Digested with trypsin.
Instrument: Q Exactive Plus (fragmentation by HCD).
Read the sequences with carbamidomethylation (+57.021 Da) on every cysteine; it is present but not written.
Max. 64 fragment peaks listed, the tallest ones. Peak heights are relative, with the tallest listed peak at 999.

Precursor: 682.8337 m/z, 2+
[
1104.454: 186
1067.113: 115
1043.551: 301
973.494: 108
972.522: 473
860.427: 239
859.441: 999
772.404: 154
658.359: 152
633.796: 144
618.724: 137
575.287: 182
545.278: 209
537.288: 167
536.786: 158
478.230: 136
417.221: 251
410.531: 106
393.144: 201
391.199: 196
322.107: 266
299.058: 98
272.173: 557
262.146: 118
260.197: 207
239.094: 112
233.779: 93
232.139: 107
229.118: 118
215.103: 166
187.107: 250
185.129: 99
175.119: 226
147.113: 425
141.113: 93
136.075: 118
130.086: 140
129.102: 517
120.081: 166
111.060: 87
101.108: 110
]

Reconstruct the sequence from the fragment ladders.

Precursor m/z = 682.8337, charge = 2+, neutral mass = 1363.653 Da.

The y-ion series, read from the C-terminus, with a start of 19.018 (water plus a proton):
y1 175.119: +156.101 = R
y2 232.139: +57.020 = G
y4 417.221: +185.082 = possibly A + N, or G + Q (order not shown)
y5 545.278: +128.057 = Q
y6 658.359: +113.081 = L/I
y7 772.404: +114.045 = N
y8 859.441: +87.037 = S
y9 972.522: +113.081 = L/I
y10 1043.551: +71.029 = A
From the final y ion to the whole peptide (MH+): 321.11 = an open gap

The b ladder begins at 1.007 (a proton) and is read from the N-terminus:
b(n) 322.107: +321.100 = an open gap
b(n) 393.144: +71.037 = A

Result: [321.100 Da]ALSNLQ[185.082 Da]GR, incomplete where a mass is shown. I and L are not distinguished.

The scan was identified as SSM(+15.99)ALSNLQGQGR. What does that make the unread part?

Gap 321.100 -> SSM(+15.99) (321.099)
Gap 185.082 -> GQ (185.080)
Its calculated mass is 1363.651 Da, and the precursor gives 1363.653.

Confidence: 0.99
Peak identities: 175.119 is y1, 232.139 is y2, 417.221 is y4, 545.278 is y5, 658.359 is y6, 772.404 is y7, 859.441 is y8, 972.522 is y9, 1043.551 is y10, 322.107 is b3, 393.144 is b4